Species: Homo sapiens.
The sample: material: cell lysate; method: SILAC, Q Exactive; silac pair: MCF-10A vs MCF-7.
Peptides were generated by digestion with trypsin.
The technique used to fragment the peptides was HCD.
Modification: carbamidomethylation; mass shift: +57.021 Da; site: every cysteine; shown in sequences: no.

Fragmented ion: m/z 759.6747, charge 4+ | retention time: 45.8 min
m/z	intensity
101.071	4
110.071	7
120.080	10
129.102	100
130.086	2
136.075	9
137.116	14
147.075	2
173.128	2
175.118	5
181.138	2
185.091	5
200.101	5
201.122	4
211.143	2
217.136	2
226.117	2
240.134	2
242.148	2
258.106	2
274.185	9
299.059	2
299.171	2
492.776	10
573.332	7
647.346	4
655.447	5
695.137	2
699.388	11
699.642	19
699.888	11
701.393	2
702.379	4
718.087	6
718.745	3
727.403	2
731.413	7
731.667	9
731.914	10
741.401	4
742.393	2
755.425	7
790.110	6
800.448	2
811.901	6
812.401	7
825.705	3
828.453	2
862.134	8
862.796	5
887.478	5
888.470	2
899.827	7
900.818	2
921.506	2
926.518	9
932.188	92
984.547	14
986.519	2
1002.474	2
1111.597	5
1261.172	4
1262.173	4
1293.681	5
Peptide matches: {"(ac)-AKPLTDSEKRKQISVRGLAGLGDVAEVR": "90%"}
Formula: C130H227N41O42
Calculated mass: 3034.6887 Da
Error: -6.3 ppm
Matched intensity: 45%
Bonds covered: 11 of 27
Taxon: Homo sapiens
Neutral mass: 3034.670 Da
Order taken from the database: S7-E8, K9-L18, A19-D23, V24-E26
Fragment assignments: 101.07 = imm. Q, 175.12 = y1+, 242.15 = b2+, 274.19 = y2+, 299.17 = GLAG internal, 573.33 = y5+, 699.39 = y26++++, 699.64 = y26++++ 13C, 699.89 = y26++++ 13C2, 718.09 = y20+++, 731.41 = y27++++, 731.67 = y27++++ 13C, 731.91 = y27++++ 13C2, 741.40 = y15-NH3++, 755.43 = precursor-NH3++++, 790.11 = y22+++, 828.45 = y23+++, 862.13 = y24+++, 899.83 = y25+++, 921.51 = b26+++, 932.19 = y26+++, 986.52 = y10+